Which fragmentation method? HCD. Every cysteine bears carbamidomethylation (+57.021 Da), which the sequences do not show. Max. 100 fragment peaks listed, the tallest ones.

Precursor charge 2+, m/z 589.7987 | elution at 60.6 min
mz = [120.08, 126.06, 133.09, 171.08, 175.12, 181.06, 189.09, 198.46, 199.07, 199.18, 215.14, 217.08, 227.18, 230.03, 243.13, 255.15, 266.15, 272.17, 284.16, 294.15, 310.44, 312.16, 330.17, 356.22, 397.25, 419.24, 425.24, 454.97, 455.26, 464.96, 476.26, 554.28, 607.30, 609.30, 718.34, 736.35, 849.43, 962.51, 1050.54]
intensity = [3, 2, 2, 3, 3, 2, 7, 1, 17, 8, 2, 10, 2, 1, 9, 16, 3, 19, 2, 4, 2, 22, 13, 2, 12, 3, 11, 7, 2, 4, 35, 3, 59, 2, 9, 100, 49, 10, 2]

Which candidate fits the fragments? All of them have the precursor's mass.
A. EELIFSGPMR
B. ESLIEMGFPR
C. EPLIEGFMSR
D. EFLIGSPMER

Candidate B: ESLIEMGFPR.

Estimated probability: 0.99
Matched peaks: Imm-F 120.08 | y1 175.12 | a2 189.09 | b2-H2O 199.07 | int. LI-CO 199.18 | int. IE-CO 215.14 | b2 217.08 | int. LI 227.18 | int. IE 243.13 | y2-NH3 255.15 | y2 272.17 | b3-H2O 312.16 | b3 330.17 | int. LIE 356.22 | y3 419.24 | b4-H2O 425.24 | y4 476.26 | b5-H2O 554.28 | y5 607.30 | y6-H2O 718.34 | y6 736.35 | y7 849.43 | y8 962.51